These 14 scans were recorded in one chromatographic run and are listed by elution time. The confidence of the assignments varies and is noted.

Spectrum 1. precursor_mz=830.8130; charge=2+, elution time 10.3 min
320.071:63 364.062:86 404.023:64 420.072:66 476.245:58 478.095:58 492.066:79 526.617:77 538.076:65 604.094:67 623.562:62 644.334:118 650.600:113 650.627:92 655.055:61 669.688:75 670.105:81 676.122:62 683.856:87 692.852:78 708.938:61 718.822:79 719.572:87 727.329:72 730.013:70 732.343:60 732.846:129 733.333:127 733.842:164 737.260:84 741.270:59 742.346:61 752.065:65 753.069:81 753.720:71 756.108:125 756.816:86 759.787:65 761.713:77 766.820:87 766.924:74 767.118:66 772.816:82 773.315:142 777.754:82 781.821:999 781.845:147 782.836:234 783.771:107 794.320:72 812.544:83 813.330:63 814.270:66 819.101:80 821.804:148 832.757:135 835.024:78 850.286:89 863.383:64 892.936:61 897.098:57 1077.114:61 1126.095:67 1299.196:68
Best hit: GSS[Phospho]S[Phospho]RSKS[Phospho]PASVDR 10% or GS[Phospho]SS[Phospho]RSKS[Phospho]PASVDR 5% or GS[Phospho]S[Phospho]SRSKS[Phospho]PASVDR 5% or GSSS[Phospho]RS[Phospho]KS[Phospho]PASVDR 5%
Measured neutral mass: 1659.611 Da
Peaks accounted for for the leading candidate: 476.245 y4; 644.334 y6; 781.821 precursor-98^2; 794.320 y7-17; 821.804 precursor-18^2; 850.286 b7

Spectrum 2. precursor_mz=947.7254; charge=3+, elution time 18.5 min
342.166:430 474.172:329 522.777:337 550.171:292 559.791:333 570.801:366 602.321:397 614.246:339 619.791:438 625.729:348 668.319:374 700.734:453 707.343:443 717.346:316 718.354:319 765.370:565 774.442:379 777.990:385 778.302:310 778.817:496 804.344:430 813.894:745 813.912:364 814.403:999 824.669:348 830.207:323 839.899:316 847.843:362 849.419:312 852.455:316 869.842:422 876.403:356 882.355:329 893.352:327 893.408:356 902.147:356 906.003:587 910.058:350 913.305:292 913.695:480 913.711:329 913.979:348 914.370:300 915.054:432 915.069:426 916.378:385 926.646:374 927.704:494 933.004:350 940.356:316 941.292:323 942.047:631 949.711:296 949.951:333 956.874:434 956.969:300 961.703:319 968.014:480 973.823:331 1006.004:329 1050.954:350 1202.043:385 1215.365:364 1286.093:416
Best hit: S[Phospho]HSGTS[Phospho]PDNTAPPPPPPRPQPS[Phospho]HSR 40% or S[Phospho]HSGTS[Phospho]PDNTAPPPPPPRPQPSHS[Phospho]R 30%
Measured neutral mass: 2840.154 Da
Peaks accounted for for the leading candidate: 550.171 b5; 570.801 y10-98^2; 619.791 y10^2; 668.319 y11^2; 765.370 y13^2; 813.894 y14^2; 814.403 y14^2 iso1; 849.419 y15^2; 915.069 precursor-98^3; 942.047 precursor-17^3; 956.969 y17^2; 1215.365 b11

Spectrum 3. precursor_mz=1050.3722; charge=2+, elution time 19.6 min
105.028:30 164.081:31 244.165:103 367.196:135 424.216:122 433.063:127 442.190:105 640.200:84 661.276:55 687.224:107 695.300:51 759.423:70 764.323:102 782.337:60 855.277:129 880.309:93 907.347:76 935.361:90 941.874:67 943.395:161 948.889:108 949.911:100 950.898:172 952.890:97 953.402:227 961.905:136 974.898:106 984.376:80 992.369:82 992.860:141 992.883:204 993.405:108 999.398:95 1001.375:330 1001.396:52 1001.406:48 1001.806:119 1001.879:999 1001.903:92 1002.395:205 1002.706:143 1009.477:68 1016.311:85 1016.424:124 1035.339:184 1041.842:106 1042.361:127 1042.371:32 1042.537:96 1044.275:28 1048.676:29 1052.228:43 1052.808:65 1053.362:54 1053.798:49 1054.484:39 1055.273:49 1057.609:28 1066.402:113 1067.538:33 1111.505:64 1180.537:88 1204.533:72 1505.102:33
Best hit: RS[Phospho]SNDS[Phospho]LNSVSSS[Phospho]DGYGK 10% or RSS[Phospho]NDS[Phospho]LNSVSSS[Phospho]DGYGK 10% or RS[Phospho]SNDS[Phospho]LNSVSS[Phospho]SDGYGK 10% or RSS[Phospho]NDS[Phospho]LNSVSS[Phospho]SDGYGK 10%
Measured neutral mass: 2098.730 Da
Peaks accounted for for the leading candidate: 367.196 y3; 424.216 y4; 640.200 b5; 695.300 y7-98; 782.337 y8-98; 880.309 y8; 1001.375 precursor-98^2; 1016.311 b8-18; 1041.842 precursor-17^2; 1066.402 y10

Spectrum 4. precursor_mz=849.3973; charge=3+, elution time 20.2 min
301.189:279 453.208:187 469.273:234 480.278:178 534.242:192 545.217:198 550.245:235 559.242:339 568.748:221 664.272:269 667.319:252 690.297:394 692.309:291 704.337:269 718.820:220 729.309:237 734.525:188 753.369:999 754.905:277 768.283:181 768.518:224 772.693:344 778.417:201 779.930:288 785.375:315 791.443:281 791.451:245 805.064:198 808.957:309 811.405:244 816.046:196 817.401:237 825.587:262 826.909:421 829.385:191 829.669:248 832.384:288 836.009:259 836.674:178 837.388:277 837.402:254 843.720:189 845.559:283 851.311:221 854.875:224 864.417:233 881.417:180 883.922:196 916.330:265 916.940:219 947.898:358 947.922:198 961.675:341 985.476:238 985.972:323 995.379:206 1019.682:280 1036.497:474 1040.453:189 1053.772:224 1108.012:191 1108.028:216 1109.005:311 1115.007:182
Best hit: ETTSGTSTEPVKN[Deamidated]SS[Phospho]PAPPQPAPGK 25%
Measured neutral mass: 2545.170 Da
Peaks accounted for: 301.189 y3; 469.273 y5; 480.278 y10^2; 559.242 b6-18; 664.272 b7; 667.319 b13^2; 791.443 y8; 826.909 y16^2; 829.385 b17-98^2; 843.720 precursor-17^3; 985.476 y19^2; 985.972 y19^2 iso1; 1108.012 y22^2

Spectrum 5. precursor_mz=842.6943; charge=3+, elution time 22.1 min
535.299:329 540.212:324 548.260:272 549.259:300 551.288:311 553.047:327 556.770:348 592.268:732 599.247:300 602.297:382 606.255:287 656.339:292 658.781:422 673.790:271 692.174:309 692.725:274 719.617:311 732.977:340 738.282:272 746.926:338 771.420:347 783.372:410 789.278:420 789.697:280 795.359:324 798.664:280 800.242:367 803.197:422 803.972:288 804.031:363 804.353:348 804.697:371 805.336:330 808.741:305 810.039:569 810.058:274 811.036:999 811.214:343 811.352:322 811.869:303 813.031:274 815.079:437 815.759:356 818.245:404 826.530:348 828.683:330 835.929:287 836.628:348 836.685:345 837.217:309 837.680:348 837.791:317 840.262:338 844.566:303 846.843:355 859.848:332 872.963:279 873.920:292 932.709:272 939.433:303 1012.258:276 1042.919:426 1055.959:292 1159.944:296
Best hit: unknown
Measured neutral mass: 2525.061 Da

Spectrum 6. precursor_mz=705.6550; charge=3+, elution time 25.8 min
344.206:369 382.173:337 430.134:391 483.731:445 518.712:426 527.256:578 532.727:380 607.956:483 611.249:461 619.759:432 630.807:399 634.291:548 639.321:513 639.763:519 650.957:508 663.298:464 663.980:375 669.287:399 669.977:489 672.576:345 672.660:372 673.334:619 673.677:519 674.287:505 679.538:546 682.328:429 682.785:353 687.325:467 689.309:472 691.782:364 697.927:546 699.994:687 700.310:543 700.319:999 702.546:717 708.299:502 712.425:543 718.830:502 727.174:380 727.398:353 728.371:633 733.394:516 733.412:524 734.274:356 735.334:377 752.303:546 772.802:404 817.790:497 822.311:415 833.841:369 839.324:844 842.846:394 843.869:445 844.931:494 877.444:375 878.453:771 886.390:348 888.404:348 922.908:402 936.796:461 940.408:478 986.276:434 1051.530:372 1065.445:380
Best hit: no peptide assigned
Measured neutral mass: 2113.943 Da

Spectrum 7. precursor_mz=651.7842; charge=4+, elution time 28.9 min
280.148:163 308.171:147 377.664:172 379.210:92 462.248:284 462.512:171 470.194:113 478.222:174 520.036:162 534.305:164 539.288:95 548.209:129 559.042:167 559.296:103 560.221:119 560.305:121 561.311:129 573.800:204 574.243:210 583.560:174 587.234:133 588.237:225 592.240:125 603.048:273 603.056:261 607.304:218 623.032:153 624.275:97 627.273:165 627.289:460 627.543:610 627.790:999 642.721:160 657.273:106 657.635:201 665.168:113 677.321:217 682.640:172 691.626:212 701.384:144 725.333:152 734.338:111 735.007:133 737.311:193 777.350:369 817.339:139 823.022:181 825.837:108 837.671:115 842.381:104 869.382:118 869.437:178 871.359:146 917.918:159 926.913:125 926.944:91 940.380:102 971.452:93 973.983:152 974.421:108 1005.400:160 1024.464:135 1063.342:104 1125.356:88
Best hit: HGLAT[Phospho]PPLSSTLRS[Phospho]PSHS[Phospho]PEHR 30% or HGLAT[Phospho]PPLSSTLRSPS[Phospho]HS[Phospho]PEHR 10% or HGLAT[Phospho]PPLSS[Phospho]TLRSPSHS[Phospho]PEHR 10%
Measured neutral mass: 2603.108 Da
Peaks accounted for for the leading candidate: 280.148 b6-98^2; 308.171 b3; 377.664 b7^2; 379.210 b4; 462.248 b5-98; 559.296 b6-98; 560.221 b5; 627.289 precursor-98^4; 627.543 precursor-98^4 iso1; 627.790 precursor-98^4 iso2; 657.273 b6; 817.339 y13-17^2; 823.022 y21^3; 825.837 y13^2; 974.421 y16^2

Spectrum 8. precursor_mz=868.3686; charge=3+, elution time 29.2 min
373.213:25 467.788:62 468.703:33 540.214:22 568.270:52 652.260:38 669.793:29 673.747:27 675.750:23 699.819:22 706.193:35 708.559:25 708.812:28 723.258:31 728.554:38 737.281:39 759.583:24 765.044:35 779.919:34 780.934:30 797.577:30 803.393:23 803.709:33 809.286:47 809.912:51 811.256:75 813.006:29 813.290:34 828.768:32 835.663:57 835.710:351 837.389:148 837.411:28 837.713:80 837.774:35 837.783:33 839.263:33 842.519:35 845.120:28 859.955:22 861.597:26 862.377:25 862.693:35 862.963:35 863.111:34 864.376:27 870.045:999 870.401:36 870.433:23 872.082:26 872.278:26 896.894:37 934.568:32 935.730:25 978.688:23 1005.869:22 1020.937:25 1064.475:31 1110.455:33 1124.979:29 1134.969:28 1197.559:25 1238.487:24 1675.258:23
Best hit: not identified
Measured neutral mass: 2602.084 Da

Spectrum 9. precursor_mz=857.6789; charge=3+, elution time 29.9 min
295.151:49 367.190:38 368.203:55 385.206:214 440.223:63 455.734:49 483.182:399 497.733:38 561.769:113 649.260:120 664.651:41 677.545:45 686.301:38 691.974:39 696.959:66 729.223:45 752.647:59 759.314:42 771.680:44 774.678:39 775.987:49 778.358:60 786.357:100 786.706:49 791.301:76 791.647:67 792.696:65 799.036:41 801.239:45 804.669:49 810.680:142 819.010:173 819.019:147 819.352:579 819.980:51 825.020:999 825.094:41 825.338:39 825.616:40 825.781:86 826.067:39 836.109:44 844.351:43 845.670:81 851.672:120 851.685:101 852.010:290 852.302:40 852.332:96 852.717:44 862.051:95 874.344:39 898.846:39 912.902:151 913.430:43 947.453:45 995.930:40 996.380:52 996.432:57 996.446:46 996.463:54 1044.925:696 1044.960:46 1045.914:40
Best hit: LSTT[Phospho]PS[Phospho]PTSS[Phospho]LHEDGVEDFRR 20% or LSTT[Phospho]PS[Phospho]PTS[Phospho]SLHEDGVEDFRR 15% or LS[Phospho]TTPS[Phospho]PTSS[Phospho]LHEDGVEDFRR 10% or LS[Phospho]TTPS[Phospho]PTS[Phospho]SLHEDGVEDFRR 5%
Measured neutral mass: 2570.015 Da
Peaks accounted for for the leading candidate: 385.206 b4-98; 483.182 b4; 561.769 y9^2; 649.260 b6-98; 729.223 b6-18; 819.980 y20^3; 825.020 precursor-98^3; 851.672 precursor-18^3; 852.010 precursor-17^3; 912.902 y15^2; 995.930 y17-98^2; 996.380 y16^2; 996.432 y17-98^2 iso1; 1044.925 y17^2

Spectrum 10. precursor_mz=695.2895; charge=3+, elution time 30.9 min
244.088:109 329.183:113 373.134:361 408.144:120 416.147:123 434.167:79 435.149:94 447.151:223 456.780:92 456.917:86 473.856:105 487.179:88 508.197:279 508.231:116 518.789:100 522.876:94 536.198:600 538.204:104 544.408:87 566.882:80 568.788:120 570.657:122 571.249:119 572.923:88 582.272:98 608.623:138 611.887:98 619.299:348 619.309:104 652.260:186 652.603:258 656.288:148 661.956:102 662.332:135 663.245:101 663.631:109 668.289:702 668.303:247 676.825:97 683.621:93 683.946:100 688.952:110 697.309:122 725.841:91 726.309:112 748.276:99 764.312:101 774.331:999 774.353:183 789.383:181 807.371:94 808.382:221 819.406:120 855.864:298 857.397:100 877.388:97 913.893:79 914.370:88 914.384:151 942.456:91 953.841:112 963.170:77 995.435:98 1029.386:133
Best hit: GAEDYPDPPIPHS[Phospho]YSSDR with an M+1 precursor 15% or GAEDYPDPPIPHSYS[Phospho]SDR with an M+1 precursor 10% or GAEDYPDPPIPHSYSS[Phospho]DR with an M+1 precursor 10%
Measured neutral mass: 2082.847 Da (M+1 peak)
Peaks accounted for for the leading candidate: 373.134 b4; 536.198 b5; 619.299 y11-98^2; 668.289 y11^2; 688.952 precursor-18^3; 748.276 b7; 774.331 y13^2; 855.864 y14^2

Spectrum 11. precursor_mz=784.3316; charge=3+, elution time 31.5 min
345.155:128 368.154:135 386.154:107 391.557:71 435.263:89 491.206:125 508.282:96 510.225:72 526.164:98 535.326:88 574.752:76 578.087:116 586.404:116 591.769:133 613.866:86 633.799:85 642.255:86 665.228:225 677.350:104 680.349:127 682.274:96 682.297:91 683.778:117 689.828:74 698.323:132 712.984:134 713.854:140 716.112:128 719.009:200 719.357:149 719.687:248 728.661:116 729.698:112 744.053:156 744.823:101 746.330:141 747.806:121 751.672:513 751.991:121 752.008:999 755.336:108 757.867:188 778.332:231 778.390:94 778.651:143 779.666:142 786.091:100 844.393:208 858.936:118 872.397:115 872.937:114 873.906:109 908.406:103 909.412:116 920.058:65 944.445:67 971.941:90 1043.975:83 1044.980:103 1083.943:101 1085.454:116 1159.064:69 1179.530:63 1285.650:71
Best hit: S[Phospho]PSGGAAGPLLT[Phospho]PSQS[Phospho]LDGSRR 30% or S[Phospho]PSGGAAGPLLT[Phospho]PSQSLDGS[Phospho]RR 30% or S[Phospho]PSGGAAGPLLT[Phospho]PS[Phospho]QSLDGSRR 25%
Measured neutral mass: 2349.973 Da
Peaks accounted for for the leading candidate: 368.154 b5-98; 491.206 y8-17^2; 510.225 b7-98; 591.769 y10^2; 665.228 b8; 682.274 y11^2; 689.828 y12-98^2; 751.672 precursor-98^3; 752.008 precursor-98^3 iso1; 778.332 precursor-18^3; 778.651 precursor-17^3; 858.936 y16-98^2; 872.397 y15^2; 971.941 y18^2; 1043.975 y20^2

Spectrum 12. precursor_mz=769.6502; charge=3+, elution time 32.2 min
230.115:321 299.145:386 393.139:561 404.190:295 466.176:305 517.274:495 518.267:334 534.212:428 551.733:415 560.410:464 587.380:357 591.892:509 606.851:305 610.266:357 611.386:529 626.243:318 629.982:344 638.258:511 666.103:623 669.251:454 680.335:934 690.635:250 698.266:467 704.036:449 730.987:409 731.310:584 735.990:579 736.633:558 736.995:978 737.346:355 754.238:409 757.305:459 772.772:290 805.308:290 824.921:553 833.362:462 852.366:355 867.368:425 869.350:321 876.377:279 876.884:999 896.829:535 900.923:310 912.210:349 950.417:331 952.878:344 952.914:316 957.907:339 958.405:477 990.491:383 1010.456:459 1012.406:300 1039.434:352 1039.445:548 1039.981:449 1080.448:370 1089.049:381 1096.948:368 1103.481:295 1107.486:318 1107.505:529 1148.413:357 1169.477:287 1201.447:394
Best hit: NN[Deamidated]YYS[Phospho]SRFSPDSQYIDNR 55% or N[Deamidated]NYYS[Phospho]SRFSPDSQYIDNR 35%
Measured neutral mass: 2305.929 Da
Peaks accounted for for the leading candidate: 393.139 b3; 404.190 y3; 517.274 y4; 551.733 b9-98^2; 680.335 y5; 736.995 precursor-98^3; 805.308 b13-18^2; 867.368 y14-18^2; 876.377 y14^2; 957.907 y15^2; 958.405 y15^2 iso1; 1010.456 y8; 1039.434 y16^2; 1096.948 y17^2; 1107.505 y9

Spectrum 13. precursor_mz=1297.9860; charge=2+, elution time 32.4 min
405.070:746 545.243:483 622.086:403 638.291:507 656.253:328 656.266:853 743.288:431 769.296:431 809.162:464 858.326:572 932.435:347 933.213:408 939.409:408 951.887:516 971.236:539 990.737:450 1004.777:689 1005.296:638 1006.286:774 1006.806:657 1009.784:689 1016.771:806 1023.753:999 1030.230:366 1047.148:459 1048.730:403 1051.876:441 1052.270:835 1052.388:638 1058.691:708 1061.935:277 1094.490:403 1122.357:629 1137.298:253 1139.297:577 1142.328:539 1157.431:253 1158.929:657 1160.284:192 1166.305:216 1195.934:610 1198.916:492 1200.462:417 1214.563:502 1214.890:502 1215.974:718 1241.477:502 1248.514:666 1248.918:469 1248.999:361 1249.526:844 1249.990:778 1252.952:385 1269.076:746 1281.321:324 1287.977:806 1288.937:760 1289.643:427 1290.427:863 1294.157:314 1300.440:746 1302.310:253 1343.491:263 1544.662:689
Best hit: DYDVYSDNDIC[Carbamidomethyl]S[Phospho]QESEDNFAK with an M+1 precursor 45% or DYDVYSDNDIC[Carbamidomethyl]SQES[Phospho]EDNFAK with an M+1 precursor 10%
Measured neutral mass: 2593.957 Da (M+1 peak)
Peaks accounted for for the leading candidate: 656.253 b5; 743.288 b6; 858.326 b7; 939.409 y8; 1200.462 b10; 1248.514 precursor-98^2; 1343.491 b11-17

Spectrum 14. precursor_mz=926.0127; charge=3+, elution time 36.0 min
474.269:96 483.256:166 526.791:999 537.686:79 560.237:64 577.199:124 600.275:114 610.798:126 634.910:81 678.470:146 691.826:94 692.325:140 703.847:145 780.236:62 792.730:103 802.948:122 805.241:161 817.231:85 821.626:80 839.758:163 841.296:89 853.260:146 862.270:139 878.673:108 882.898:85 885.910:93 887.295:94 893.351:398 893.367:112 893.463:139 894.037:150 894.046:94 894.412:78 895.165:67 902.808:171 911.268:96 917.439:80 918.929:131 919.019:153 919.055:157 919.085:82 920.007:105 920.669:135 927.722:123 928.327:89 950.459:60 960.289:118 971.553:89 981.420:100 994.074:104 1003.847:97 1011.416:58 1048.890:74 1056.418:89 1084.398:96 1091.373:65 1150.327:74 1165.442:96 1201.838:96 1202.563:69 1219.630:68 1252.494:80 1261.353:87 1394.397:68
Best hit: NRS[Phospho]PS[Phospho]DSDMEDYS[Phospho]PPPSLSEVAR 30% or NRS[Phospho]PSDS[Phospho]DMEDYS[Phospho]PPPSLSEVAR 10%
Measured neutral mass: 2775.016 Da
Peaks accounted for for the leading candidate: 474.269 y4; 526.791 y10^2; 691.826 y12^2; 692.325 y12^2 iso1; 817.231 b6; 862.270 b14-98^2; 893.351 precursor-98^3; 911.268 b14^2; 920.007 precursor-18^3; 1150.327 b9; 1202.563 y11-17; 1252.494 b22-98^2; 1261.353 b10-18; 1394.397 b11

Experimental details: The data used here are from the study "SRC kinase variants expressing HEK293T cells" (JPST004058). The origin of the sample is Homo sapiens. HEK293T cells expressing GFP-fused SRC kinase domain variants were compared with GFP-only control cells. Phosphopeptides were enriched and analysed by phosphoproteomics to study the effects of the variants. The sample: strain: HEK293T; material: cell lysate; extract: TiO2 phosphopeptide enrichment; genotype: GFP only (control). Cleavage enzyme: trypsin.